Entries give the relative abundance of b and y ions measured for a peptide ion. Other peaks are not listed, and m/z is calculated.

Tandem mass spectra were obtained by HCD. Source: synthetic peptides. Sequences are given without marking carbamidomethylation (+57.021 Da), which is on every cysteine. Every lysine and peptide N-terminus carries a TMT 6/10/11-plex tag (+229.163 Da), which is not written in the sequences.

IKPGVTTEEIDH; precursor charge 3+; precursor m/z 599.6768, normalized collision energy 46
"156.08","100" y1
"271.10","27" y2
"343.25","19" b1
"350.76","15" b2++
"384.19","2" y3
"399.29","1" b3++
"427.80","21" b4++
"477.33","19" b5++
"527.85","21" b6++
"578.38","10" b7++
"642.90","12" b8++
"700.51","10" b2
"707.42","3" b9++
"854.59","3" b4
"953.65","3" b5
"1155.75","1" b7

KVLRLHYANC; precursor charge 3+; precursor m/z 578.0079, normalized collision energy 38
"179.05","100" y1
"293.09","30" y2
"294.22","15" b1++
"343.75","7" b2++
"364.13","4" y3
"400.29","6" b3++
"478.34","23" b4++
"527.19","2" y4
"534.89","8" b5++
"587.43","6" b1
"603.42","61" b6++
"664.25","3" y5
"684.95","27" b7++
"720.47","19" b8++
"777.33","2" y6
"777.49","28" b9++
"799.58","2" b3
"933.44","1" y7
"1046.52","2" y8
"1145.59","2" y9

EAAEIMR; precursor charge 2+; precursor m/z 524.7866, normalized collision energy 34
"175.12","75" y1
"306.16","5" y2
"359.21","19" b1
"419.24","37" y3
"430.25","10" b2
"501.29","20" b3
"548.29","3" y4
"619.32","6" y5
"630.33","100" b4
"690.36","24" y6
"743.41","62" b5
"874.45","21" b6